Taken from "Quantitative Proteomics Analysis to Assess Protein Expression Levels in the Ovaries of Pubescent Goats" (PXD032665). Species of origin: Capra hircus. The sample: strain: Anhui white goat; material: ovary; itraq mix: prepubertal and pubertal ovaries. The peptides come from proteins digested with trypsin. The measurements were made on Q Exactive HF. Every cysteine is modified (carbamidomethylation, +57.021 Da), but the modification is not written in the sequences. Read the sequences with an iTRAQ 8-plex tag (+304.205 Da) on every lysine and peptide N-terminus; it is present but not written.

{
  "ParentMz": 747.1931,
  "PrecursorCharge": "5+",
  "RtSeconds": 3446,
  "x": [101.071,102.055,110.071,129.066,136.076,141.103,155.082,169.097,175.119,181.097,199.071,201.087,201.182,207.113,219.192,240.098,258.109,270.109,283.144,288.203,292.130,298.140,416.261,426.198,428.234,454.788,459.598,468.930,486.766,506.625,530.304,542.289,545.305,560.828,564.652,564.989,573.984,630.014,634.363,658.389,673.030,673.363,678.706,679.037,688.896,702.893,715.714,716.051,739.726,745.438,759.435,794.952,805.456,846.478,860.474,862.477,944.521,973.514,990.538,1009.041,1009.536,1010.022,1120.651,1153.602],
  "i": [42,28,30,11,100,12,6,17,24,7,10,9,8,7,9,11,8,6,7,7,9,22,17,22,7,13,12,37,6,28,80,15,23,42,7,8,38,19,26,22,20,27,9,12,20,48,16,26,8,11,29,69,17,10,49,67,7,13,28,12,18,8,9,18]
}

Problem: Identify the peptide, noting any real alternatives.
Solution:
  GNKPDFHLAMPAEQAESFYQGFLEQLR	90%

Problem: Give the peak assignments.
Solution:
- y1, 175.119
- y2, 288.203
- y3, 416.261
- y4, 545.305
- y5, 658.389
- y6, 805.456
- y7, 862.477
- y8, 990.538
- y9, 1153.602
- b3^2, 454.788
- b5, 1120.651
- b5^2, 560.828
- b6^2, 634.363
- b7^2, 702.893
- b7^3, 468.930
- b8^2, 759.435
- b8^3, 506.625
- b9^2, 794.952
- b9^3, 530.304
- b10^2, 860.474
- b10^3, 573.984
- b12^2, 944.521
- b12^3, 630.014
- b13^2, 1009.041
- b13^3, 673.030
- b14^3, 715.714
- y8-NH3, 973.514
- y8-H2O^2, 486.766
- internal PA-CO, 141.103
- internal PA, 169.097
- internal AE, 201.087
- internal EQ-H2O, 240.098
- internal EQ, 258.109
- internal YQ, 292.130
- internal PAE, 298.140
- internal PAEQ, 426.198
- Imm-Q, 101.071
- Imm-E, 102.055
- Imm-H, 110.071
- Imm-Y, 136.076
- b13^3 iso1, 673.363
- b14^3 iso1, 716.051
- b13^2 iso1, 1009.536

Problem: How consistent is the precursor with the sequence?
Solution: The error is +7.1 ppm, given a calculated m/z of 747.1878.

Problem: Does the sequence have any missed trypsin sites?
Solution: There are none.

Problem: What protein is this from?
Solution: D-aminoacyl-tRNA deacylase (A0A452DSJ8), residues 88 to 114; the same sequence is also encoded elsewhere (other genes: 1).

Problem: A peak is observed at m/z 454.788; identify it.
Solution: The peak at m/z 454.788 is b3^2: the first 3 residues (GNK), charge 2+.